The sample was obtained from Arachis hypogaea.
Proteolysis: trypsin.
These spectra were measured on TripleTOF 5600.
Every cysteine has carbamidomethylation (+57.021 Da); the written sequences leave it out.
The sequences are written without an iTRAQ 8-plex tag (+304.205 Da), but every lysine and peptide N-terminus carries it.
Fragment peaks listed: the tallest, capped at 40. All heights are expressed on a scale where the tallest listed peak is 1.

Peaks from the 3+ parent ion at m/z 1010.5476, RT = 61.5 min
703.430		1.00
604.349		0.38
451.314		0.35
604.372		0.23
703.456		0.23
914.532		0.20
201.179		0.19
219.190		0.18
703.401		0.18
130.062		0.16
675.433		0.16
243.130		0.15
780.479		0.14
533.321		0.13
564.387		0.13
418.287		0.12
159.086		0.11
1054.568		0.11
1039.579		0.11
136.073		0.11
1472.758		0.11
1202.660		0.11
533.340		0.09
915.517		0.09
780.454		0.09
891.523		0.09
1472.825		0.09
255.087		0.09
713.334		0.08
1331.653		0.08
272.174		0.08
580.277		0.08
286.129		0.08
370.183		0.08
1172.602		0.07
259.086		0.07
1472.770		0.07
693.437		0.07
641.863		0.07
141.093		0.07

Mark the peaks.
451.314 = y1 +K; 693.437 = y3 +EI; 780.479 = y4 +S; 1039.579 = y6 +MQ; 1202.660 = y7 +Y; 533.321 = b2 +ID; 604.372 = b3 +A; 703.430 = b4 +V; 914.532 = b6 +PN; 1472.770 = b11; 675.433 = y3-H2O; 891.523 = y5-NH3

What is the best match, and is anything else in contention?
IDAVPNWTVDGIIEYMQSEIK
Conf.: high

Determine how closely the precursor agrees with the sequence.
The error is +5.6 ppm relative to the theoretical m/z of 1010.5420.

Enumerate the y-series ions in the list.
y1, y3, y4, y6 and y7.

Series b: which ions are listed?
b2, b3, b4, b6 and b11.